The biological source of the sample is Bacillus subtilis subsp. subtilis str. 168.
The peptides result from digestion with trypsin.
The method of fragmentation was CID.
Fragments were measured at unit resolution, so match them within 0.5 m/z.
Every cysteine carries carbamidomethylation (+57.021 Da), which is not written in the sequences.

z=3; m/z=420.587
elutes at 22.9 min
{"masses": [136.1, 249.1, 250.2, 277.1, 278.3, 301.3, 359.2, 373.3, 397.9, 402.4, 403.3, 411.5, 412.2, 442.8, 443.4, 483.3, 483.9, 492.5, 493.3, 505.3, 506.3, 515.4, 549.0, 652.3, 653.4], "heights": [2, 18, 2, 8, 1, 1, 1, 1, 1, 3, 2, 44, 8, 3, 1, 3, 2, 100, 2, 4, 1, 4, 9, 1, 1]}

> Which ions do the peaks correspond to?
y4 = 402.4; y5 +L = 515.4; y8 2+ +NRV = 442.8; y9 2+ +V = 492.5; y10 2+ +I = 549.0; b2 +YI = 277.1; y9-H2O 2+ = 483.3; a2 or y5-H2O 2+ = 249.1

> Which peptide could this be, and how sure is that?
YIVNRVLTPGK
Match confidence: 99%
Could also be: -